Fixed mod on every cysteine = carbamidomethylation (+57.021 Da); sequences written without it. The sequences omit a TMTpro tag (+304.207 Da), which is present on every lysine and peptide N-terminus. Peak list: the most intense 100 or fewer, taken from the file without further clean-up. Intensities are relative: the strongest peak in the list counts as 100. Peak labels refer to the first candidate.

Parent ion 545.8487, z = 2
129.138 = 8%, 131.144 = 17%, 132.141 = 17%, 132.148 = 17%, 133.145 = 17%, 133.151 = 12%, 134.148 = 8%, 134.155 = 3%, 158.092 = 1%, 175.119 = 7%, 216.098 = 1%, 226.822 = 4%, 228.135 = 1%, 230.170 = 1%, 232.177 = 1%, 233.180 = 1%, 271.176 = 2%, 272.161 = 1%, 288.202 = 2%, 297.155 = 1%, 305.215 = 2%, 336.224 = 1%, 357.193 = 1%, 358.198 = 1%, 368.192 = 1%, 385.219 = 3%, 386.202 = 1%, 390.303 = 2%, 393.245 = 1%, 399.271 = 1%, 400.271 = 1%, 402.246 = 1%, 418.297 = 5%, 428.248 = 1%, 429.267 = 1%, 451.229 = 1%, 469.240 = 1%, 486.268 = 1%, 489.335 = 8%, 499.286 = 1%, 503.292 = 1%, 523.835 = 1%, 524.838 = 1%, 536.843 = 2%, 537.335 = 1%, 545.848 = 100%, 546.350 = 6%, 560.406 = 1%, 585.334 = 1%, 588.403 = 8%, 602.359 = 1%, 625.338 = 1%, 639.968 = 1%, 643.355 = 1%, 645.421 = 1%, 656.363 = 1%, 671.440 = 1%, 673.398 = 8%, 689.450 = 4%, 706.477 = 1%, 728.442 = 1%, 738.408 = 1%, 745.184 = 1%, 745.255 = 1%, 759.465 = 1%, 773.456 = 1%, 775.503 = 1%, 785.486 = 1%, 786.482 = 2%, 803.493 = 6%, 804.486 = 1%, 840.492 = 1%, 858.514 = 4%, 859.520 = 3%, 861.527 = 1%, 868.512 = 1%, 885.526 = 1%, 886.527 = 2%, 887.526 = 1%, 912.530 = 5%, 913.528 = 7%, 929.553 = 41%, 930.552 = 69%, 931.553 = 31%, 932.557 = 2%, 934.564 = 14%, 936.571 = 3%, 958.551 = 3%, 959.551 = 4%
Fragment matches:
129.138 tag reporter
131.144 tag reporter
132.141 tag reporter
132.148 tag reporter
133.145 tag reporter
133.151 tag reporter
134.148 tag reporter
134.155 tag reporter
158.092 y1-NH3
175.119 y1
271.176 y2-NH3
272.161 int AVT
288.202 y2
305.215 intact tag
385.219 y3-NH3
386.202 int AVTN
390.303 a1
402.246 y3
418.297 b1
428.248 int VTNL
486.268 y4-NH3
489.335 b2
503.292 y4
536.843 p-H2O 2+
537.335 p-NH3 2+
545.848 p 2+
546.350 p 2+ 13C
560.406 a3
585.334 y5-NH3
588.403 b3
602.359 y5
671.440 b4-H2O
673.398 y6
689.450 b4
775.503 a5
785.486 b5-H2O
803.493 b5
Top candidate: IAVTNLR
Confidence: 99%
PTMs: only the fixed ones | Chemical formula: C42[13C]7H88N12[15N]2O13 | Precursor error: -0.2 ppm | Intensity explained: 56% | Bonds covered: 6 of 6 | Measured neutral mass: 1089.683 Da

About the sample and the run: Digested with trypsin. MS/MS acquired on Orbitrap Fusion Lumos.